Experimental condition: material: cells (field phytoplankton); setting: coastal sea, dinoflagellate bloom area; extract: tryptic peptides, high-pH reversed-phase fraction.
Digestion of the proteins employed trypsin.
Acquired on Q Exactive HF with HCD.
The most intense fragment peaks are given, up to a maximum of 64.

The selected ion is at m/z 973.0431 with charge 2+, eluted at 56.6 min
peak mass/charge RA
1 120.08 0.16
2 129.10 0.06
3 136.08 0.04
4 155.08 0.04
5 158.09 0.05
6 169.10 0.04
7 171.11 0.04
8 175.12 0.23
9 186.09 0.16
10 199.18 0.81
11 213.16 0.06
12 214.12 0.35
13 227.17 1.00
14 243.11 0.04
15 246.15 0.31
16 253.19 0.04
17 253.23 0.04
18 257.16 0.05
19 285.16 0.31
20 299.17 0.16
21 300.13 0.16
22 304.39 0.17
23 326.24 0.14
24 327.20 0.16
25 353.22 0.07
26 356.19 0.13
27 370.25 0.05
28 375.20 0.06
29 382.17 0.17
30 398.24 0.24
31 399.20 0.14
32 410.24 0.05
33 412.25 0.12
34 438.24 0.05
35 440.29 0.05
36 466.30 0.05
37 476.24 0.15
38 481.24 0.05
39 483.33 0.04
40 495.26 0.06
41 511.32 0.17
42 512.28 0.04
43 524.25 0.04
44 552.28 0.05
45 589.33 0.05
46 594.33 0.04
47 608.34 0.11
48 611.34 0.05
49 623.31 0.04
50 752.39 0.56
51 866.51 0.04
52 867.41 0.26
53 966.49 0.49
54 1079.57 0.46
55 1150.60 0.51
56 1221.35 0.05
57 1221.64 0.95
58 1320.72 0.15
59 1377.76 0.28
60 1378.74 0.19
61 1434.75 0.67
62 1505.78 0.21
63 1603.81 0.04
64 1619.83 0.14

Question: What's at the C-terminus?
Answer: Arginine (R).

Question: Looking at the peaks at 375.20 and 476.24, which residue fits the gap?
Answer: The interval measures 101.04 and matches threonine (T), residue mass 101.05.

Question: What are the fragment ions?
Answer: 175.12 = y(1) | 246.15 = y(2) | 375.20 = y(3) | 476.24 = y(4) | 589.33 = y(5) | 752.39 = y(6) | 867.41 = y(7) | 966.49 = y(8) | 1079.57 = y(9) | 1150.60 = y(10) | 1221.64 = y(11) | 1320.72 = y(12) | 1434.75 = y(14) | 1505.78 = y(15) | 1619.83 = y(16) | 227.17 = b(2) | 326.24 = b(3) | 440.29 = b(4) | 511.32 = b(5) | 866.51 = b(10) | 158.09 = y(1)-NH3 | 608.34 = b(7)-NH3 | 199.18 = a(2) | 483.33 = a(5) | 171.11 = internal VA | 186.09 = internal NA | 213.16 = internal IV | 214.12 = internal VN | 243.11 = internal NAG | 285.16 = internal VNA | 299.17 = internal GVAA | 300.13 = internal NAGG | 327.20 = internal IVN | 398.24 = internal IVNA | 136.08 = Y immonium

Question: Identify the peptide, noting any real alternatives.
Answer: LIVNAGGVAAIVDYITEAR - 0.99

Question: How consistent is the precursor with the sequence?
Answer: Referenced to the computed m/z of 973.0413, the error is +1.9 ppm.